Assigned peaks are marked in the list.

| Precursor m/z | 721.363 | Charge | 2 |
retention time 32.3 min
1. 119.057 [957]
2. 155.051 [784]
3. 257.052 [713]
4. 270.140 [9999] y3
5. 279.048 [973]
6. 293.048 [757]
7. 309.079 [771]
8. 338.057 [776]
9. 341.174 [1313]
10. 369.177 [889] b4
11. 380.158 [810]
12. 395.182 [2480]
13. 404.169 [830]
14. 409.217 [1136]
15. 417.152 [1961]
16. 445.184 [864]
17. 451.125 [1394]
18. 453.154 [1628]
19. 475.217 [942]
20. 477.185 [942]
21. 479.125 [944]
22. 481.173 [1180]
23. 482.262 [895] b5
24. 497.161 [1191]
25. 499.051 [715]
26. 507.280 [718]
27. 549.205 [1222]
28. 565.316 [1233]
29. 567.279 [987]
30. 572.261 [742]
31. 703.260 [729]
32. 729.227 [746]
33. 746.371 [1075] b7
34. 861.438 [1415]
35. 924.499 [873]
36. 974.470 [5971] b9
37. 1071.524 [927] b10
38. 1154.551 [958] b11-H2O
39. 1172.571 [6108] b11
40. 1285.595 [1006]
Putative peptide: DPGVITYDLPTPPG
Reliability: high, 90%
Mods: none
Bond coverage: 6 of 13
From protein: Valine--tRNA ligase (VARS1, P26640)
Position in protein: 274-287
Species: Homo sapiens
Observed mass: 1440.711 Da
Order not shown by the fragments: D1-V4, T6-Y7, D8-L9, P12-G14

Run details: The material is from Homo sapiens. HLA-DQ affinity purification with SPVL3 antibody from cell pellets, acid elution, offline C18 RP-HPLC fractionation at pH 2 (2-min fractions), with iRT peptides added; nanoLC C18 gradient, TripleTOF 5600, positive mode IDA with CID. The experiment did not involve protease digestion of the sample. MS used: TripleTOF 5600.